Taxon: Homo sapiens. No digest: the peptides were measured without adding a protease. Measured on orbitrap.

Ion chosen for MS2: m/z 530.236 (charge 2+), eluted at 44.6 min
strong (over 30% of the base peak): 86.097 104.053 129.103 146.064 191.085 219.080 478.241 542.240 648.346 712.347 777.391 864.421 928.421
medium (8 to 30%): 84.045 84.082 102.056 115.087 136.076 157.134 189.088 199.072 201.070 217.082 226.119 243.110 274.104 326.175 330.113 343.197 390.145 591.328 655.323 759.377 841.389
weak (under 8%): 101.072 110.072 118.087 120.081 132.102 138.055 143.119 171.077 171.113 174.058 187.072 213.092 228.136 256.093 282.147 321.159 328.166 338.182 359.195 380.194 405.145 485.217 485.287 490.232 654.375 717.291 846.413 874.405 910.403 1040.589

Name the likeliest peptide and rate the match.
1. MSEGLGM[+15.9949]RY | 99%

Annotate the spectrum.
338.182 -> y2 | 485.217 -> y3 | 542.240 -> y4 | 655.323 -> y5 | 328.166 -> y5^2 | 712.347 -> y6 | 841.389 -> y7 | 928.421 -> y8 | 219.080 -> b2 | 405.145 -> b4 | 321.159 -> y2-NH3 | 478.241 -> y4-CH4SO | 591.328 -> y5-CH4SO | 648.346 -> y6-CH4SO | 777.391 -> y7-CH4SO | 864.421 -> y8-CH4SO | 910.403 -> y8-H2O | 201.070 -> b2-H2O | 330.113 -> b3-H2O | 191.085 -> a2 | 143.119 -> internal GL-CO | 171.113 -> internal GL | 187.072 -> internal EG | 189.088 -> internal SE-CO | 199.072 -> internal SE-H2O | 217.082 -> internal SE | 228.136 -> internal GLG | 256.093 -> internal SEG-H2O | 274.104 -> internal SEG | 84.045 -> imm E-H2O | 86.097 -> imm L/I | 102.056 -> imm E | 104.053 -> imm M | 136.076 -> imm Y